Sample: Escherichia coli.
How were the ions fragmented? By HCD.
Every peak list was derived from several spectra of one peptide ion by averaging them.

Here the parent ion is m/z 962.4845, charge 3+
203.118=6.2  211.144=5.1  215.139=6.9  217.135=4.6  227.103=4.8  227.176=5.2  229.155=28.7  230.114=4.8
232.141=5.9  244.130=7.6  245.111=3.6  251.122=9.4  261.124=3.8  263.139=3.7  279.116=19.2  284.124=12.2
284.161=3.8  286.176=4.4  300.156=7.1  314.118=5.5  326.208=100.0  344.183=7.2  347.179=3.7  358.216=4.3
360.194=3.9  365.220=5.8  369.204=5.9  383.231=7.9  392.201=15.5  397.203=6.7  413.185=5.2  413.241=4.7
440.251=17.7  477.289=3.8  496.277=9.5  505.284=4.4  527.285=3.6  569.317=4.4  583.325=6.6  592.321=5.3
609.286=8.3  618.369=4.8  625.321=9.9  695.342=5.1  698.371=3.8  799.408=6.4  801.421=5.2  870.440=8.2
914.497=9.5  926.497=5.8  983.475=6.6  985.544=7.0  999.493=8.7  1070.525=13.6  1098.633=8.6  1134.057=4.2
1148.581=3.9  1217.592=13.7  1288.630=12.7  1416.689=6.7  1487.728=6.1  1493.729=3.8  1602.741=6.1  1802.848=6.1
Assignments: y2 (232.141), y5 (569.317), y7 (799.408), y8 (870.440), y9 (999.493), y10 (1070.525), y11 (1217.592), y12 (1288.630), b2 (279.116), b3 (392.201), b4 (505.284), b5 (618.369), a2 (251.122), a4 (477.289), LDA internal (300.156), MLL internal (358.216)
Top candidate: FMLLLSTLYSLDAQ[+0.9840]AFAEATESLHGR
Assignment confidence: 99%
Formula: C130H201N31O41S | Theoretical neutral mass: 2884.4317 Da | Source protein: Negative modulator of initiation of replication (seqA, P0AFY8) | Location: 91-116